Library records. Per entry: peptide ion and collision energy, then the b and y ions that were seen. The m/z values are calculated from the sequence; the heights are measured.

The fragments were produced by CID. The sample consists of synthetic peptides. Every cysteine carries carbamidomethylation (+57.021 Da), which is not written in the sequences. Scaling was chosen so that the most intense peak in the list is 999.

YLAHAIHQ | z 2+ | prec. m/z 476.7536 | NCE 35
468.257 : 999 "y4"
676.353 : 490 "y6"
338.680 : 360 "y6++"
806.431 : 280 "b7"
277.155 : 220 "b2"
605.315 : 190 "y5"
403.719 : 170 "b7++"
669.372 : 140 "b6"
284.135 : 130 "y2"
395.222 : 100 "y7++"
147.076 : 80 "y1"
303.161 : 80 "y5++"
556.288 : 80 "b5"
348.192 : 70 "b3"
397.219 : 70 "y3"
485.251 : 40 "b4"
278.648 : 20 "b5++"
789.437 : 20 "y7"

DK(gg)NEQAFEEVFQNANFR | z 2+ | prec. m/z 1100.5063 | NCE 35
896.437 : 999 "y7"
1400.659 : 400 "y11"
749.369 : 370 "y6"
1124.548 : 360 "y9"
1253.591 : 360 "y10"
1304.575 : 350 "b10"
995.506 : 340 "y8"
1471.696 : 330 "y12"
621.310 : 280 "y5"
1042.993 : 280 "y16++"
1451.644 : 180 "b11"
1579.702 : 160 "b12"
947.422 : 150 "b7"
1076.464 : 150 "b8"
1599.755 : 150 "y13"
1205.507 : 140 "b9"
800.353 : 130 "b6"
436.230 : 120 "y3"
507.267 : 100 "y4"
1764.782 : 90 "b14"
1842.841 : 80 "y15"
1728.798 : 70 "y14"
729.316 : 60 "b5"
1693.745 : 50 "b13"
1878.825 : 50 "b15"
322.187 : 40 "y2"
601.258 : 40 "b4"
358.172 : 30 "b2"
790.355 : 30 "b12++"
472.215 : 20 "b3"
603.257 : 20 "b9++"
921.924 : 20 "y15++"
1013.451 : 20 "b16++"
700.833 : 10 "y11++"
939.916 : 10 "b15++"

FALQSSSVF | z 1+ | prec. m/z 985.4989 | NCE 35
820.420 : 999 "b8"
721.352 : 263 "b7"
767.393 : 252 "y7"
460.255 : 137 "b4"
634.320 : 116 "b6"
654.309 : 116 "y6"
547.287 : 84 "b5"
526.251 : 63 "y5"
332.197 : 32 "b3"
838.430 : 21 "y8"

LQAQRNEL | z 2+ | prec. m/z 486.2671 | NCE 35
730.384 : 999 "y6"
420.720 : 659 "b7++"
242.150 : 410 "b2"
429.725 : 160 "y7++"
659.347 : 150 "y5"
313.187 : 90 "b3"
531.289 : 90 "y4"
840.432 : 60 "b7"
711.390 : 50 "b6"
375.187 : 40 "y3"
597.347 : 40 "b5"
356.198 : 30 "b6++"
441.246 : 30 "b4"
365.696 : 20 "y6++"
858.443 : 20 "y7"

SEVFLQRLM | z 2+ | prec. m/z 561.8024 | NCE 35
487.277 : 999 "b8++"
807.455 : 919 "y6"
430.735 : 889 "b7++"
547.302 : 829 "y4"
660.386 : 619 "y5"
973.547 : 609 "b8"
419.243 : 579 "y3"
453.765 : 549 "y7++"
860.462 : 519 "b7"
217.082 : 460 "b2"
316.150 : 420 "b3"
906.523 : 400 "y7"
463.219 : 270 "b4"
263.142 : 230 "y2"
576.303 : 220 "b5"
704.361 : 220 "b6"
518.286 : 60 "y8++"
404.231 : 50 "y6++"
330.697 : 20 "y5++"

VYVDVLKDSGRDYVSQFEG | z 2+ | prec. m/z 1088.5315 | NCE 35
1051.016 : 999 "b18++"
1244.554 : 619 "y11"
1359.581 : 599 "y12"
1609.822 : 559 "b14"
986.494 : 500 "b17++"
912.960 : 450 "b16++"
932.509 : 420 "b8"
1347.690 : 390 "b12"
1487.676 : 390 "y13"
1600.760 : 260 "y14"
850.418 : 220 "y15++"
689.387 : 200 "b6"
1232.663 : 180 "b11"
576.303 : 170 "b5"
907.931 : 170 "y16++"
957.466 : 170 "y17++"
1157.522 : 170 "y10"
477.234 : 150 "b4"
1510.754 : 140 "b13"
805.415 : 120 "b14++"
1019.541 : 100 "b9"
1696.854 : 100 "b15"
829.373 : 90 "y7"
567.241 : 80 "y5"
674.349 : 60 "b12++"
1100.501 : 60 "y9"
352.150 : 50 "y3"
666.309 : 50 "y6"
744.342 : 50 "y13++"
800.884 : 50 "y14++"
817.482 : 50 "b7"
848.931 : 50 "b15++"
1038.997 : 50 "y18++"
1699.829 : 50 "y15"
362.207 : 40 "b3"
944.400 : 40 "y8"
480.209 : 30 "y4"
755.880 : 20 "b13++"
1076.562 : 20 "b10"
1814.856 : 20 "y16"
510.274 : 10 "b9++"
1824.913 : 10 "b16"

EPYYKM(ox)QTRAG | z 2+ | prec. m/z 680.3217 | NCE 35
615.800 : 999 "y10++"
567.274 : 294 "y9++"
404.225 : 118 "y4"
485.742 : 118 "y8++"
807.414 : 118 "y7"
970.477 : 118 "y8"
532.284 : 59 "y5"
607.287 : 59 "b9++"
642.806 : 59 "b10++"

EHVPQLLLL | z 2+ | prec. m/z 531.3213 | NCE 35
465.774 : 999 "b8++"
817.457 : 260 "b7"
409.232 : 150 "b7++"
245.186 : 130 "y2"
930.541 : 60 "b8"
704.373 : 40 "b6"
358.270 : 20 "y3"
366.177 : 20 "b3"
466.800 : 20 "y8++"
471.354 : 20 "y4"
591.289 : 20 "b5"
696.465 : 20 "y6"